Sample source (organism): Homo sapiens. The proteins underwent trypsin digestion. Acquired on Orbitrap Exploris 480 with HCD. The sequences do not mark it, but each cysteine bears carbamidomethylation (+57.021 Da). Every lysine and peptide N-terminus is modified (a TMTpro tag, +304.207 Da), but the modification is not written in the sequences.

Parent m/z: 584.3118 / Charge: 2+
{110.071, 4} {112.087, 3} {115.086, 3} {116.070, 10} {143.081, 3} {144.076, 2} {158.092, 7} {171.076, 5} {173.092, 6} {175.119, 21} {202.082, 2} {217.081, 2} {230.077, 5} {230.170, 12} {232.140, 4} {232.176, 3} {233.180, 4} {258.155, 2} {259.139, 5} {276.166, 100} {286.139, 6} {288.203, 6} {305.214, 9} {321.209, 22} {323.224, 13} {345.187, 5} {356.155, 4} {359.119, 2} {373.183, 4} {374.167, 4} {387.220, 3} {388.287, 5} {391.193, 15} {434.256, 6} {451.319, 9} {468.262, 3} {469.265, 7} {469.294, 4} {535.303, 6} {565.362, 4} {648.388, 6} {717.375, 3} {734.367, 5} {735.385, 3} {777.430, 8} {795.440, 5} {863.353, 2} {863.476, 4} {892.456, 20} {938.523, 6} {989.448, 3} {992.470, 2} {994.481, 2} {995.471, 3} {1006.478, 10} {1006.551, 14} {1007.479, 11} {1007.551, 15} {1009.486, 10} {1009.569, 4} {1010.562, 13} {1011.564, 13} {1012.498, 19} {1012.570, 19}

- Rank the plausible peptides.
  ETLEDTR, 99%

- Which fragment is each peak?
  175.119 [y1]; 276.166 [y2]; 391.193 [y3]; 734.367 [y6]; 434.256 [b1]; 535.303 [b2]; 648.388 [b3]; 777.430 [b4]; 892.456 [b5]; 158.092 [y1-NH3]; 258.155 [y2-H2O]; 259.139 [y2-NH3]; 373.183 [y3-H2O]; 374.167 [y3-NH3]; 112.087 [immonium R-NH3]; 305.214 [whole tag]

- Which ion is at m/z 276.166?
  m/z 276.166 corresponds to y2, i.e. the last 2 residues (TR), charge 1+.